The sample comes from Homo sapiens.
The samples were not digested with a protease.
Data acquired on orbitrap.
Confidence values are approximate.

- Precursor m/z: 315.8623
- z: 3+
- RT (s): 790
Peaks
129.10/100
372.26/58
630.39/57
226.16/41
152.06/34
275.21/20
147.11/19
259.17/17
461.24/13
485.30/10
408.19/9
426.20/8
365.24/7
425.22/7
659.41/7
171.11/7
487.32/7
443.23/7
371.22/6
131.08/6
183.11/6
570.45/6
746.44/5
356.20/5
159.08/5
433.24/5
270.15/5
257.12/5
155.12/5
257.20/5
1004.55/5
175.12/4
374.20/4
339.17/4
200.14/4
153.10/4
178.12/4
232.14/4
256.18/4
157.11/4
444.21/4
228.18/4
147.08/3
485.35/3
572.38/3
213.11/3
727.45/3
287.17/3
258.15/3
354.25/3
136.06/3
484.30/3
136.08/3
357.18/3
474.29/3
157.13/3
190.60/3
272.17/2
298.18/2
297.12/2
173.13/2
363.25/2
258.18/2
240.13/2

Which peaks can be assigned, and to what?
129.10 y1-H2O, 372.26 y3, 275.21 y2, 147.11 y1, 461.24 b5, 659.41 y6, 443.23 b5-H2O, 183.11 b2-NH3, 746.44 y7, 356.20 b4-H2O, 433.24 a5, 270.15 b3-NH3, 257.20 y2-H2O, 374.20 b4, 200.14 b2, 178.12 y3-NH3++, 444.21 b5-NH3, 485.35 y4, 572.38 y5, 287.17 b3, 354.25 y3-H2O, 357.18 b4-NH3, 298.18 internal SLP, 258.18 y2-NH3

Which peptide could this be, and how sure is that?
KASSSLPKK
Confidence: very high, 99%

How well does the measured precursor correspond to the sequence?
The m/z should be 315.8624 in theory, so the error is -0.4 ppm.

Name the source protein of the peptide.
Leydig cell tumor 10 kDa protein homolog (C19orf53, Q9UNZ5), residues 68 to 76.

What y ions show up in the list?
y1, y2, y3, y4, y5, y6 and y7.

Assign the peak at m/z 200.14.
The signal at m/z 200.14 is annotated b2: the first 2 residues (KA), charge 1+.